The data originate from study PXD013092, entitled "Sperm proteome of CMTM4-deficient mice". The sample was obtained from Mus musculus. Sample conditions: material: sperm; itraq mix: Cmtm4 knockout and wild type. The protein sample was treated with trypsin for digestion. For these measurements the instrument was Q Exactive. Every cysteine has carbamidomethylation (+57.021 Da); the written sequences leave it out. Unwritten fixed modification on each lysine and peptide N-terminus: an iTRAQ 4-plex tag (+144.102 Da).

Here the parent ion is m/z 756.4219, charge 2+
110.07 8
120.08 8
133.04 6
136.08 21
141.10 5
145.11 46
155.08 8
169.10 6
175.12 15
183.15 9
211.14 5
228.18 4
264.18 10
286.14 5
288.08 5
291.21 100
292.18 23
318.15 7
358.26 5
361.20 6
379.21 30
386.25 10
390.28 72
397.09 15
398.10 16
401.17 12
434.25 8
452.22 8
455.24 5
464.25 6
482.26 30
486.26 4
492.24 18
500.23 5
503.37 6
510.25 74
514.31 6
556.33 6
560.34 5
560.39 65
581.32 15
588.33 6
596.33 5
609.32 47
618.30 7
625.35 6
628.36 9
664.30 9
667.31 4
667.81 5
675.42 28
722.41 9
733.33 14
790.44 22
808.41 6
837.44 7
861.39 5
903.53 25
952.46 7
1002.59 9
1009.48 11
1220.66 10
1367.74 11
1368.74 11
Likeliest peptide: FSMVIDN(deam)GIVK
Estimated confidence: 99%
Modifications: deamidation on N7
Molecular formula: C63[13C]6H114N14[15N]2O19S
Intensity explained: 71%
Bond coverage: 10 of 10
Source protein: Peroxiredoxin-5, mitochondrial (Prdx5, P99029)
Protein positions: 177-187
Taxon: Mus musculus
Neutral mass: 1510.829 Da
Peak annotations:
120.08 → immonium F
145.11 → cleaved tag
264.18 → a1+
286.14 → internal N(deam)GI
288.08 → internal DN(deam)G
291.21 → y1+
292.18 → b1+
318.15 → internal SMV
361.20 → b2-H2O+
379.21 → b2+
390.28 → y2+
401.17 → internal IDN(deam)G
482.26 → a3+
492.24 → b3-H2O+
503.37 → y3+
510.25 → b3+
560.39 → y4+
581.32 → a4+
609.32 → b4+
675.42 → y5+
722.41 → b5+
790.44 → y6+
837.44 → b6+
903.53 → y7+
952.46 → b7+
1002.59 → y8+
1009.48 → b8+
1220.66 → y10+